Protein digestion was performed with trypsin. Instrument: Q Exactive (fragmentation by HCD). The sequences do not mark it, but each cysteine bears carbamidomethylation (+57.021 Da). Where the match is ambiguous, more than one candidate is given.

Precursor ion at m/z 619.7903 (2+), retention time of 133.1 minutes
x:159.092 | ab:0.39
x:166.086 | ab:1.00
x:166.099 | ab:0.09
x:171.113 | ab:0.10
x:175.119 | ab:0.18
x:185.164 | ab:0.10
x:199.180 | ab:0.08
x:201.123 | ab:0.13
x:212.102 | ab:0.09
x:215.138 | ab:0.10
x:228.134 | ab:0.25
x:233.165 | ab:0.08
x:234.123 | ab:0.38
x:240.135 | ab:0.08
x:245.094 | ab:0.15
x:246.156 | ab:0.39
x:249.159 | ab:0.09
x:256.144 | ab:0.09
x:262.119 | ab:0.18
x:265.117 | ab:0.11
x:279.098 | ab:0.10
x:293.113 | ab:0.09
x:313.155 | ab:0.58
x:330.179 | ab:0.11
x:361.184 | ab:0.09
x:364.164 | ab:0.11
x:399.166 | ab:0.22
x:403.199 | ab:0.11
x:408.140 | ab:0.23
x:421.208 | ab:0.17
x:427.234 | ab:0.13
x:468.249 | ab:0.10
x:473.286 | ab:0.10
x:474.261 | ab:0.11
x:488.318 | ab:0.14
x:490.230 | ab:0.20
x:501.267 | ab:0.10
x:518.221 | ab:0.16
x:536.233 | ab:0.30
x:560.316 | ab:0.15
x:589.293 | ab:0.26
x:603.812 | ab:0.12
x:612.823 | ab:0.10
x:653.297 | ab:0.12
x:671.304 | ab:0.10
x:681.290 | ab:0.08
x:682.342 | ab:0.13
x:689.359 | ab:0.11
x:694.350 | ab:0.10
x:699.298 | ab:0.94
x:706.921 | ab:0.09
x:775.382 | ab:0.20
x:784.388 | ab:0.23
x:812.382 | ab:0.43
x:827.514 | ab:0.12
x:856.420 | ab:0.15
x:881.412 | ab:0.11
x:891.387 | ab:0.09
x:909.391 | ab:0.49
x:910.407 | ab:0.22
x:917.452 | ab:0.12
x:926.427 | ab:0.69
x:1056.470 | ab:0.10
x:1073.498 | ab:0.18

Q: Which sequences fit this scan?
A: KYEDYLNFF - confident, 99%

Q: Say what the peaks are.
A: 166.086 = y1, 313.155 = y2, 421.208 = b3, 536.233 = b4, 699.298 = b5, 812.382 = b6, 926.427 = b7, 1073.498 = b8, 403.199 = b3-H2O, 518.221 = b4-H2O, 681.290 = b5-H2O, 909.391 = b7-NH3, 1056.470 = b8-NH3, 671.304 = a5, 784.388 = a6, 228.134 = int LN, 234.123 = int NF-CO, 262.119 = int NF, 265.117 = int YE-CO, 279.098 = int DY, 293.113 = int YE, 408.140 = int YED

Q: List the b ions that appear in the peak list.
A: b3, b4, b5, b6, b7 and b8.

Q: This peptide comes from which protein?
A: Isoleucine--tRNA ligase (ileS, O66651), residues 878 to 886.

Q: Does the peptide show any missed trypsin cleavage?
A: No cut occurred after K1, so the count is 1.